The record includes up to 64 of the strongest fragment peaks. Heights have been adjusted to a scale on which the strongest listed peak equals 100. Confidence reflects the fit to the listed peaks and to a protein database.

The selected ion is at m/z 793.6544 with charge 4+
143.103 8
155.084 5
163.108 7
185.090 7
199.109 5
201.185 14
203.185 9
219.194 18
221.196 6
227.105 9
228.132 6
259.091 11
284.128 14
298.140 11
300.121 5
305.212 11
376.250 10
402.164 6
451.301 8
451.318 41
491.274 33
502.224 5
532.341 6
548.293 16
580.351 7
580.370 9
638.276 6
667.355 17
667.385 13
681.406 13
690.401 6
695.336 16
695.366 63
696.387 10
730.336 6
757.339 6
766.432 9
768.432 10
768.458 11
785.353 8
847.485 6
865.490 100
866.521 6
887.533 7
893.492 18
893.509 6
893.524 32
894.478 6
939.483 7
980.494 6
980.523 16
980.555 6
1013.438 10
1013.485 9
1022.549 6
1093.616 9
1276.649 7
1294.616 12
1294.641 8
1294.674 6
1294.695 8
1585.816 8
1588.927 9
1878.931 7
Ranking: {"[iTRAQ8plex]-ADGFVVQTGDPEGPAEGFIDPSTEK[iTRAQ8plex]": "99%"}
PTMs: an iTRAQ 8-plex tag on the N-terminus and an iTRAQ 8-plex tag on K25
Formula: C126[13C]14H215N33[15N]2O48
Calculated monoisotopic mass: 3170.5869 Da
Precursor mass error: +0.5 ppm
Bond coverage: 13 of 24
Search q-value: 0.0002
Precursor neutral mass: 3170.588 Da
Order taken from the database: Q7-D10, P11-F18
Matched peaks:
- y(1)+, 451.318
- y(2)+, 580.370
- y(3)+, 681.406
- y(4)+, 768.432
- y(5)+, 865.490
- y(6)+, 980.523
- y(7)+, 1093.616
- y(15)++, 939.483
- b(1)+, 376.250
- b(2)+, 491.274
- b(3)+, 548.293
- b(4)+, 695.366
- b(6)+, 893.509
- b(10)+, 1294.674
- y(5)-H2O+, 847.485
- b(10)-H2O+, 1276.649
- int PS, 185.090
- int PE-CO, 199.109
- int PE, 227.105
- int PAE, 298.140
- int DPS, 300.121
- int QTGD, 402.164
- intact tag, 305.212

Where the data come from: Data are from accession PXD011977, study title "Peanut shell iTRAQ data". The sample was taken from Arachis hypogaea. Recorded for this sample: run type: fraction series; material: shell; extract: high-pH reversed-phase peptide fraction; itraq channels: mixed treatment conditions. Protease: trypsin. MS instrument: TripleTOF 5600.